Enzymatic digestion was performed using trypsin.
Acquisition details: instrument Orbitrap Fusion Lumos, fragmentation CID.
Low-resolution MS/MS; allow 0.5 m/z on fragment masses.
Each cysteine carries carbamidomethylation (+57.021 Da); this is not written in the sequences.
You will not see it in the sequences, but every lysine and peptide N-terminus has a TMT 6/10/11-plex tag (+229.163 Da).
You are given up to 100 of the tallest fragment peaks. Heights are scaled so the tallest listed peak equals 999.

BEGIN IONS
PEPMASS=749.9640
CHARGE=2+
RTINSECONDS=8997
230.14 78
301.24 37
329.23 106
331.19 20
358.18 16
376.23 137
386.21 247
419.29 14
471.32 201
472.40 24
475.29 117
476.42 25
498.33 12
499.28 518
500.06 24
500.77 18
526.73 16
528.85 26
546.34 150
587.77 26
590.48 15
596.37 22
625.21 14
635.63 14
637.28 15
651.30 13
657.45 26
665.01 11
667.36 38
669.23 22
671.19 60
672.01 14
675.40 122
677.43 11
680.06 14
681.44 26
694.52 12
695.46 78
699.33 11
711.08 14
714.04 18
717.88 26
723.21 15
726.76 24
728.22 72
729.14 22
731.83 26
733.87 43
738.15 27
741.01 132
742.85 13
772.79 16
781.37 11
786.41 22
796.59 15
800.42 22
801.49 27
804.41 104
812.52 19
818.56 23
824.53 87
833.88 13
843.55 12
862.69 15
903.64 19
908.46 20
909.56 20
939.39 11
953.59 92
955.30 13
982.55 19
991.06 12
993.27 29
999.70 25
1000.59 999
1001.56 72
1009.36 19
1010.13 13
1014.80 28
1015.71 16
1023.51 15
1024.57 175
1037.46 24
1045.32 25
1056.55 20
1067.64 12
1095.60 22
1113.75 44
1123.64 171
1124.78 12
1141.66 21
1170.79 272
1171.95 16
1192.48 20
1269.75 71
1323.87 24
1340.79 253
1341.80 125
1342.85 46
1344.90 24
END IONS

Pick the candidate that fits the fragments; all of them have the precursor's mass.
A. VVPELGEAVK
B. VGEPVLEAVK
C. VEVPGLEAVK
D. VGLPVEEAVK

Chosen: D (VGLPVEEAVK). Ion matches (b and y): 10 for A, 13 for B, 12 for C and 19 for D.

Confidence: 99%
Assigned peaks:
  301.24 a1
  329.23 b1
  376.23 y1
  386.21 b2
  471.32 a3
  475.29 y2
  476.42 y2 isotope
  499.28 b3
  546.34 y3
  596.37 b4
  657.45 y4-18
  675.40 y4
  695.46 b5
  741.01 parent-18^2
  786.41 y5-18
  804.41 y5
  824.53 b6
  953.59 b7
  1000.59 y7
  1001.56 y7 isotope
  1024.57 b8
  1113.75 y8
  1123.64 b9
  1124.78 b9 isotope
  1170.79 y9
  1171.95 y9 isotope